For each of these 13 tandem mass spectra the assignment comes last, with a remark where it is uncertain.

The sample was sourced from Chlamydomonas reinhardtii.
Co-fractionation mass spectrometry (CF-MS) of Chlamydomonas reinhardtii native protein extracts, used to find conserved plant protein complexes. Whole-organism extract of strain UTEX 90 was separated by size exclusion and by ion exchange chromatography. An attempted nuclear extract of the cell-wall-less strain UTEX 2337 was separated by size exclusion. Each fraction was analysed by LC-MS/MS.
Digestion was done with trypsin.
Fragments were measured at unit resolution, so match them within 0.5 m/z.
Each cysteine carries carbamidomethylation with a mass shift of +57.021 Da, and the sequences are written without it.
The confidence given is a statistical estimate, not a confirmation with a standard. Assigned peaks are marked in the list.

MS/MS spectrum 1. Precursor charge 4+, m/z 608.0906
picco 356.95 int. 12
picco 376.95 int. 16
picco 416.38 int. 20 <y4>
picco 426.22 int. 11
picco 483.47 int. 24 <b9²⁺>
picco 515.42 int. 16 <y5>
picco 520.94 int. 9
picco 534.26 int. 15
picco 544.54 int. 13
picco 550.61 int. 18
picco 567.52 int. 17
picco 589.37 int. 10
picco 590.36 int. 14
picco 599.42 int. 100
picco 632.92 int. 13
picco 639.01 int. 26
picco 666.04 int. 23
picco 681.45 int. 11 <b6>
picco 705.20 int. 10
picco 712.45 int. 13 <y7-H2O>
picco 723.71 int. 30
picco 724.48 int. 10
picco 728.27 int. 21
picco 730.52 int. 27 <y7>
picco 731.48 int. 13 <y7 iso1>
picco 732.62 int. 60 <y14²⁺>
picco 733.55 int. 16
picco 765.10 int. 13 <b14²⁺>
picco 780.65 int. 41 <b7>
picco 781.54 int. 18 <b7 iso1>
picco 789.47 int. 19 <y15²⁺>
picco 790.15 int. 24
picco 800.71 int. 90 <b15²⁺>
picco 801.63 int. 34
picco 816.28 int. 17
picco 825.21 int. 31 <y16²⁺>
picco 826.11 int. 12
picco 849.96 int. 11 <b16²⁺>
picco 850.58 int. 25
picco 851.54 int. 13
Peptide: MVHLSLVANPSHLEAVNTVVLGK isolated at M+1
Confidence in the match: confident
Alternative assignments: n/a
Mods: none; Matched intensity: 44%; Taxon: Chlamydomonas reinhardtii; Neutral mass: 2428.333 Da (M+1 peak)

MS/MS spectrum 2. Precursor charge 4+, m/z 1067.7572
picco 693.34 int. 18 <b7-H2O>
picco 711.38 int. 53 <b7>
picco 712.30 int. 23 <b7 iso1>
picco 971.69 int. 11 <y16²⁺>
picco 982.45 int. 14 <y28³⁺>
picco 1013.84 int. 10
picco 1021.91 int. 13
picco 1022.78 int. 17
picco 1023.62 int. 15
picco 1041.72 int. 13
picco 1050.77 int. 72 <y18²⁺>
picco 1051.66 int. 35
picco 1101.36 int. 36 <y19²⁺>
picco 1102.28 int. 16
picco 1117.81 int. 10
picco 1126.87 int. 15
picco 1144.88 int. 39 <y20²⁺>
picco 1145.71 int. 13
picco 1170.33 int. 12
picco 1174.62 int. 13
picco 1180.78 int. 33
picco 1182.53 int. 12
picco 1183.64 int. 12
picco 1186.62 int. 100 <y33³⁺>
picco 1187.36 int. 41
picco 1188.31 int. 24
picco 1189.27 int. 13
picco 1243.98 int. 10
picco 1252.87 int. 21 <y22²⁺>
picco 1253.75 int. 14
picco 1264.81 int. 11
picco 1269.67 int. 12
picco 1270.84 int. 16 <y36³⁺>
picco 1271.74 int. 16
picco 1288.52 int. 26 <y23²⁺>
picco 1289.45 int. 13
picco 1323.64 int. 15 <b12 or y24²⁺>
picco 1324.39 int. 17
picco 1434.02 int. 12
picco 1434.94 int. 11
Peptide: MTPQPGVPPEECGAAVAAESSTGTWTTVWTDGLTSLDRYK isolated at M+1
Confidence in the match: fairly confident
Alternative assignments: n/a
Mods: only the fixed ones; Matched intensity: 51%; Taxon: Chlamydomonas reinhardtii; Neutral mass: 4267.000 Da (M+1 peak)

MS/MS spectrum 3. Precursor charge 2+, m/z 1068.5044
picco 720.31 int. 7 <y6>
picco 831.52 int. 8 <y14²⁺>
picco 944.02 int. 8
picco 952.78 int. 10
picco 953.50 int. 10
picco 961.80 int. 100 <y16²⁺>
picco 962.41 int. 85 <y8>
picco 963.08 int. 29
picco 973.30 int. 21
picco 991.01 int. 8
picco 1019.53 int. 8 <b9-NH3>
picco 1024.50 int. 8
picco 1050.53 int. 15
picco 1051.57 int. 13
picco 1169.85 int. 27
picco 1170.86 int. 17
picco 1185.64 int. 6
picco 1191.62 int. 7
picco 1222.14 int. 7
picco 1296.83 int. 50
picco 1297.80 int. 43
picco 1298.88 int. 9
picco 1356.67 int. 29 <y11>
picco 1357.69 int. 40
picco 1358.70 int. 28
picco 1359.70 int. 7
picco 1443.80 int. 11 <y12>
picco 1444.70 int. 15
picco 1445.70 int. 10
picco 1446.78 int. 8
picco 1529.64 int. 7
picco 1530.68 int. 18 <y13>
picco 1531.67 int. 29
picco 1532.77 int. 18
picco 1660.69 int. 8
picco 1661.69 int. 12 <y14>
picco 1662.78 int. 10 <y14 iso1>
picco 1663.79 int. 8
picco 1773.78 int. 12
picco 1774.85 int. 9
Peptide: VNPYMSSPCHIELMISEK isolated at M+1
Confidence in the match: leaning
Alternative assignments: VN[+0.9840]PYMSSPCHIELMISEK (doubtful)
The 1 Da shift has two readings: isotope or deamidation.
Taxon: Chlamydomonas reinhardtii; Neutral mass: 2134.994 Da (M+1 peak)

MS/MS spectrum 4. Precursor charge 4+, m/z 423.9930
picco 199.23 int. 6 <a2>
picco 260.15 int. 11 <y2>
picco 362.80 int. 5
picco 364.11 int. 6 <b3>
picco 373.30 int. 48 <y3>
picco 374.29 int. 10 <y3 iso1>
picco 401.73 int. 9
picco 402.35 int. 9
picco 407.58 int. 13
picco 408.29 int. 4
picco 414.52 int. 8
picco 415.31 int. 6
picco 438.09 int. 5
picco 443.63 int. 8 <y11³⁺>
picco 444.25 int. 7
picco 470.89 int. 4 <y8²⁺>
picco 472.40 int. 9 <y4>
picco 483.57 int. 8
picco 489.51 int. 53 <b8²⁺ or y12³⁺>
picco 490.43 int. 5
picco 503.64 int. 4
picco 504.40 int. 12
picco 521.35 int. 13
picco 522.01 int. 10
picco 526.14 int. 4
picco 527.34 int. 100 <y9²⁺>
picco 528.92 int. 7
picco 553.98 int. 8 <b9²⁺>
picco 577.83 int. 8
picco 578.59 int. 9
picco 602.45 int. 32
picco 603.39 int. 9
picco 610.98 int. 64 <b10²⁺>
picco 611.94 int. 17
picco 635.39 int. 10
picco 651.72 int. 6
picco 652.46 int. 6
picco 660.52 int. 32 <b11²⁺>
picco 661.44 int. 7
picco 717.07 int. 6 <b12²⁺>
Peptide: LIHCDIKPENVLLK isolated at M+1
Confidence in the match: confident
Alternative assignments: n/a
Mods: only the fixed ones; Matched intensity: 61%; Taxon: Chlamydomonas reinhardtii; Neutral mass: 1691.943 Da (M+1 peak)

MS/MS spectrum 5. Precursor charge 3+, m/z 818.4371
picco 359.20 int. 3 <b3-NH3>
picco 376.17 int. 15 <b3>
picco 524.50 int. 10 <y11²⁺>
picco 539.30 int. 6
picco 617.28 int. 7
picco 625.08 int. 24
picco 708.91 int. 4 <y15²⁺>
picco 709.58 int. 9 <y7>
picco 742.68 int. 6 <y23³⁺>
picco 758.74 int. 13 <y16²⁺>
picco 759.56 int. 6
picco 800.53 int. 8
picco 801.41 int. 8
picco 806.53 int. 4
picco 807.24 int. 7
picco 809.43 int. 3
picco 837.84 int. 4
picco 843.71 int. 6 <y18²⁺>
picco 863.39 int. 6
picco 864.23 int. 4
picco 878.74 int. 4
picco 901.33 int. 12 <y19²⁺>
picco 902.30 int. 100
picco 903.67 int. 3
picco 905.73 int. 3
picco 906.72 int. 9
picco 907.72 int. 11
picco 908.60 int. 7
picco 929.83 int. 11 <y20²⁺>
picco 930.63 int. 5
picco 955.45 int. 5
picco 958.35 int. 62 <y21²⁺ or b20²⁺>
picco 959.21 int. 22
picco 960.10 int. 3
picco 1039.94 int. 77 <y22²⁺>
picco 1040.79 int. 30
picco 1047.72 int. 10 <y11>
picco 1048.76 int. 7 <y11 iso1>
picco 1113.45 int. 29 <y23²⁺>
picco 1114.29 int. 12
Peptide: NNFYGGN[+0.9840]GIVGAQIPLGAGIALAHK
Confidence in the match: leaning
Alternative assignments: n/a
Neutral mass: 2452.289 Da

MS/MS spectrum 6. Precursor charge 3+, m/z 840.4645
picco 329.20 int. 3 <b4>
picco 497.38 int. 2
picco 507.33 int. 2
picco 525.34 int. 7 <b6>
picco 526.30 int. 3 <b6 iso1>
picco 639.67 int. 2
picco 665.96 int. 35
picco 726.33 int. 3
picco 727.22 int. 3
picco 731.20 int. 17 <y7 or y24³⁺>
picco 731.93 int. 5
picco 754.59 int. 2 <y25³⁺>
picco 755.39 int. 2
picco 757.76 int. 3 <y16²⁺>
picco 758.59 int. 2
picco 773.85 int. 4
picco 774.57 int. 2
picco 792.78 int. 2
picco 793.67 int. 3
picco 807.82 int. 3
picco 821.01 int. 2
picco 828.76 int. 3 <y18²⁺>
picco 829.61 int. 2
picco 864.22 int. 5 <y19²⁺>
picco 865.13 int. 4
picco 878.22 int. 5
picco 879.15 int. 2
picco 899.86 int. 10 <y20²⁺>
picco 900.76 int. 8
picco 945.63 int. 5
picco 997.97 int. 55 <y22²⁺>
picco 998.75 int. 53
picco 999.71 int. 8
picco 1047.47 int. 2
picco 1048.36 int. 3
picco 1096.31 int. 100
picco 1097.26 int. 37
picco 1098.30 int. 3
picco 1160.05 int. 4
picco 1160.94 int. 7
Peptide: VTGAPVPVAAAAPAAAAASSRPSTATVR isolated at M+1
Confidence in the match: fairly confident
Alternative assignments: n/a
Mods: none; Matched intensity: 26%; Taxon: Chlamydomonas reinhardtii; Neutral mass: 2518.372 Da (M+1 peak)

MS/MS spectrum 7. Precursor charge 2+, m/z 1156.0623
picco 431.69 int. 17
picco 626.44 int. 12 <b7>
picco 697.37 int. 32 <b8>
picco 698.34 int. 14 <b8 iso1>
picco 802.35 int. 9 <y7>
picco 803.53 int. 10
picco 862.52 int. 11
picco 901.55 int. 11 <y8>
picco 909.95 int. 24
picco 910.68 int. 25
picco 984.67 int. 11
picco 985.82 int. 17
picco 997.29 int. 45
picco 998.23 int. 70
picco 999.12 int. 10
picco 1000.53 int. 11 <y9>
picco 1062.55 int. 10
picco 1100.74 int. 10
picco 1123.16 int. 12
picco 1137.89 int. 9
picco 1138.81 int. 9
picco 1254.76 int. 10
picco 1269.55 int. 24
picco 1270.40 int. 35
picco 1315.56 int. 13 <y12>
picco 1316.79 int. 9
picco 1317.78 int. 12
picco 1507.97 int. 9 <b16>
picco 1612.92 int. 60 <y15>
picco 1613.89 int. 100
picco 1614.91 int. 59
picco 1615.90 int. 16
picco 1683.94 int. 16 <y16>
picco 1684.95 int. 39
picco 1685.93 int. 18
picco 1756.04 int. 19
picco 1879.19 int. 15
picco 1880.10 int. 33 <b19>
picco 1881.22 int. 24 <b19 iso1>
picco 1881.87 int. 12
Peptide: GEEPAAAAPAESEVVVEENPVSK isolated at M+2
Confidence in the match: fairly confident
Alternative assignments: n/a
Mods: none; Matched intensity: 27%; Taxon: Chlamydomonas reinhardtii; Neutral mass: 2310.110 Da (M+2 peak)

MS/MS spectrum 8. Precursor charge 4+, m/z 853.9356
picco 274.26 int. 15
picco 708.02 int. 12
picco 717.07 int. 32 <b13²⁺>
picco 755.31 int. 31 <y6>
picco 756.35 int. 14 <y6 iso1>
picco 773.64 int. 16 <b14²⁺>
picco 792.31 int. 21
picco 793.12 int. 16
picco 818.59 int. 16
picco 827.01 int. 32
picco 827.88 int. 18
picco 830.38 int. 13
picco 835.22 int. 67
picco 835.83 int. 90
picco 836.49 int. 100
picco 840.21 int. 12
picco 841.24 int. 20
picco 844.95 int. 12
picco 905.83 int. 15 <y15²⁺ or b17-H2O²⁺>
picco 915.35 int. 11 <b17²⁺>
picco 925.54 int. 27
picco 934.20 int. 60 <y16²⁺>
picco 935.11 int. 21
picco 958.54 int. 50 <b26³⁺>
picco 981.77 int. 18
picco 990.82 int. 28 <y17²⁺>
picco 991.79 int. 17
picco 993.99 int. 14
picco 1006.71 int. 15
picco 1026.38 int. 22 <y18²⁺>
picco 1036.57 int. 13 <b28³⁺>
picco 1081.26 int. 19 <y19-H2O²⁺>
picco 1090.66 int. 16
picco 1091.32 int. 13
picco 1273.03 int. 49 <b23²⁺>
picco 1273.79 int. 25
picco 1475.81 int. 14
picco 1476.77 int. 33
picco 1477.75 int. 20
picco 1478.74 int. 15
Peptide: FSPDKVDTMIVQAIGLLDDLDKELNTYAMR isolated at M+1
Confidence in the match: fairly confident
Alternative assignments: n/a
Mods: none; Matched intensity: 34%; Taxon: Chlamydomonas reinhardtii; Neutral mass: 3411.713 Da (M+1 peak)

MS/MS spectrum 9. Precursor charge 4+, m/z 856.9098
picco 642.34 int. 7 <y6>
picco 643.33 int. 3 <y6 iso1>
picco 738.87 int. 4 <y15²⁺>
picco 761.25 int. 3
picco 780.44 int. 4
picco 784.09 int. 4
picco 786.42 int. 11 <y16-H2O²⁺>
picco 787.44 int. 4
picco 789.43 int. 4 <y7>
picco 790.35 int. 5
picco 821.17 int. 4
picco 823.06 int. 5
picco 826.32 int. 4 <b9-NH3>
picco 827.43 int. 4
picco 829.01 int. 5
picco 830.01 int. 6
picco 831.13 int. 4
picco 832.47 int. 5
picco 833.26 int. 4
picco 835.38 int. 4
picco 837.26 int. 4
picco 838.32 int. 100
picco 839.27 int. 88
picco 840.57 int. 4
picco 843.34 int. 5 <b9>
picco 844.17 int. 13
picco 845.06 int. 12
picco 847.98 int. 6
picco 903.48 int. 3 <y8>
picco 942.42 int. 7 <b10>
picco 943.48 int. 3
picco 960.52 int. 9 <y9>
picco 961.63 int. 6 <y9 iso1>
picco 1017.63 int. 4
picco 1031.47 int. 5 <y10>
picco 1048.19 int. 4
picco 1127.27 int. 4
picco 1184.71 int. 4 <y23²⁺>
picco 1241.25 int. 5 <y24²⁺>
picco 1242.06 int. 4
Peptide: AEATDVANAVLDGTDCVMLSGETAAGNFPVEAVK isolated at M+2
Confidence in the match: fairly confident
Alternative assignments: n/a
Mods: only the fixed ones; Matched intensity: 20%; Taxon: Chlamydomonas reinhardtii; Neutral mass: 3423.610 Da (M+2 peak)

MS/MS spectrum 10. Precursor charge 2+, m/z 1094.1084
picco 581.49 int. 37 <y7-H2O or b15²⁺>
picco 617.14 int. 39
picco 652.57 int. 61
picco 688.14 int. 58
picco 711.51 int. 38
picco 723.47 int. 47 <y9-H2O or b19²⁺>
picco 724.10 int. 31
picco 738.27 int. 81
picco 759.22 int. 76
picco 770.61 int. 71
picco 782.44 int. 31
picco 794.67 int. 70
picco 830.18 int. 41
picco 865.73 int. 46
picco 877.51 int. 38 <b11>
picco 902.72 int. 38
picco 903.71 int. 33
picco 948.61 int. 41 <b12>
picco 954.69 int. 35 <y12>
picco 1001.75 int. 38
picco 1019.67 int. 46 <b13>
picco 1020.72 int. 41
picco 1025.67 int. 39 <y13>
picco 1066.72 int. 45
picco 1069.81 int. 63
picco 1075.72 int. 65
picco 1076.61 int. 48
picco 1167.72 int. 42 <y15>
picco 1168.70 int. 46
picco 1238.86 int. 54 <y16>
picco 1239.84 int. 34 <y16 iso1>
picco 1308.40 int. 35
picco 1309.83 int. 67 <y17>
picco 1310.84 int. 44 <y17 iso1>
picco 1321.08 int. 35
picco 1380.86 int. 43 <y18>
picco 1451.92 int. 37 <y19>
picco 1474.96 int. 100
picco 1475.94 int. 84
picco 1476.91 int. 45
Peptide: KGPPAAAAAAAAAAAAAAAAAAAAAAPK isolated at M+1
Confidence in the match: confident
Alternative assignments: n/a
Mods: none; Matched intensity: 31%; Taxon: Chlamydomonas reinhardtii; Neutral mass: 2186.202 Da (M+1 peak)

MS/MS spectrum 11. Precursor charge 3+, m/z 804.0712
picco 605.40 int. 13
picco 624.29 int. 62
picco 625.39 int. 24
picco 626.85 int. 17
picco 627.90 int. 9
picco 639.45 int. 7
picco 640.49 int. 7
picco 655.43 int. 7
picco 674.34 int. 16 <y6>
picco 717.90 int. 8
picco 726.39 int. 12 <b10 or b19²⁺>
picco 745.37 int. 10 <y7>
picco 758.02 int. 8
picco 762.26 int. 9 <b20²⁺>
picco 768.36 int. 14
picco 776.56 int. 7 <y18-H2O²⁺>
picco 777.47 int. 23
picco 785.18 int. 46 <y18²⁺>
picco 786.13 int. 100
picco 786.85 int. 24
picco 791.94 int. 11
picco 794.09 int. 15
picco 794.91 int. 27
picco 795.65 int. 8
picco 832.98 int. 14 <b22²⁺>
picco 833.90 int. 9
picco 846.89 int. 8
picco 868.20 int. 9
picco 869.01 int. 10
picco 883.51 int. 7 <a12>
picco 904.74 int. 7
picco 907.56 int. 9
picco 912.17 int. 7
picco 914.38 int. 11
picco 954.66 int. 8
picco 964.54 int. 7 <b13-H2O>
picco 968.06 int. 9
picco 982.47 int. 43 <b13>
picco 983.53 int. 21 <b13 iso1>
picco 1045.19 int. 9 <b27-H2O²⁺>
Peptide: GGAAAANAAANAAAANAAAAAAAGNTVQR isolated at M+1
Confidence in the match: tentative
Alternative assignments: n/a
Neutral mass: 2409.192 Da (M+1 peak)

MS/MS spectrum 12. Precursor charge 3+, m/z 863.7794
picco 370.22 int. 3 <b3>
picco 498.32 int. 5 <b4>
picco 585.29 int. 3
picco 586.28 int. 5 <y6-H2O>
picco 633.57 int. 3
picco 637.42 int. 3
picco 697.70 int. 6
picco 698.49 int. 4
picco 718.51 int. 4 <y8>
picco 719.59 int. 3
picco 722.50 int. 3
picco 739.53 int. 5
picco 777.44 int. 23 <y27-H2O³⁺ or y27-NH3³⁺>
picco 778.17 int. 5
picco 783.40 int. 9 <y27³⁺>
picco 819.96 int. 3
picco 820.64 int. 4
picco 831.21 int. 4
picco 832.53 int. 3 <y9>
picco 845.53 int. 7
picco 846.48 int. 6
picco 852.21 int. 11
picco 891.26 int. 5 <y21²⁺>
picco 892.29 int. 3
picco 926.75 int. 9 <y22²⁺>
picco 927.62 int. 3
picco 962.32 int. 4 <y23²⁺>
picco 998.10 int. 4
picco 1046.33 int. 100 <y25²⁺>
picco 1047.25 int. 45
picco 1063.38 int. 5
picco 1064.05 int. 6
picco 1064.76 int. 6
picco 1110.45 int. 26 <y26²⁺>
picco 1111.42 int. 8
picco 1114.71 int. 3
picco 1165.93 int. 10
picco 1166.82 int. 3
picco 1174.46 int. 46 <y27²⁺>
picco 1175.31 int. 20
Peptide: LQQQPAAAAAAAAAAAVGHSNGGTEAGVK isolated at M+1
Confidence in the match: leaning
Alternative assignments: LQQQPAAAAAAAAAAAVGHSN[+0.9840]GGTEAGVK (doubtful)
The 1 Da shift has two readings: isotope or deamidation.
Taxon: Chlamydomonas reinhardtii; Neutral mass: 2588.316 Da (M+1 peak)

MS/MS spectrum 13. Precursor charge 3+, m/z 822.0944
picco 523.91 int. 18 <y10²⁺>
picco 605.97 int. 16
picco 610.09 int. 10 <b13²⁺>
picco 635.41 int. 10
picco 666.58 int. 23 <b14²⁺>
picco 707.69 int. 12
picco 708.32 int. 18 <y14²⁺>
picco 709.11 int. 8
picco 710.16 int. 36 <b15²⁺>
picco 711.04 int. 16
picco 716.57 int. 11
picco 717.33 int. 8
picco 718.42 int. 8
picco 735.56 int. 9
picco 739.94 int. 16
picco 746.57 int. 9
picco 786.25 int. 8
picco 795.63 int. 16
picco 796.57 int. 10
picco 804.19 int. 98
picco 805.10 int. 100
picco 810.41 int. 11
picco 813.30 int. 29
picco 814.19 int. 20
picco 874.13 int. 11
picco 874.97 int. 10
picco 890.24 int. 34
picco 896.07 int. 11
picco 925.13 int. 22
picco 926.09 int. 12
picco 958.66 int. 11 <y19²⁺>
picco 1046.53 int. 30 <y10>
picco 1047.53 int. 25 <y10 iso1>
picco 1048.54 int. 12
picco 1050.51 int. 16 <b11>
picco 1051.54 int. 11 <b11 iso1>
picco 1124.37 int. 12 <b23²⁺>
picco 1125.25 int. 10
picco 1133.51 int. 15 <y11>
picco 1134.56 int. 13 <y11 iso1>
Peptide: SGVPAHTIVGMPALSPTMSQGNIAK
Confidence in the match: fairly confident
Alternative assignments: n/a
Mods: none; Mass error: -0.0 ppm; Matched intensity: 31%; Neutral mass: 2463.261 Da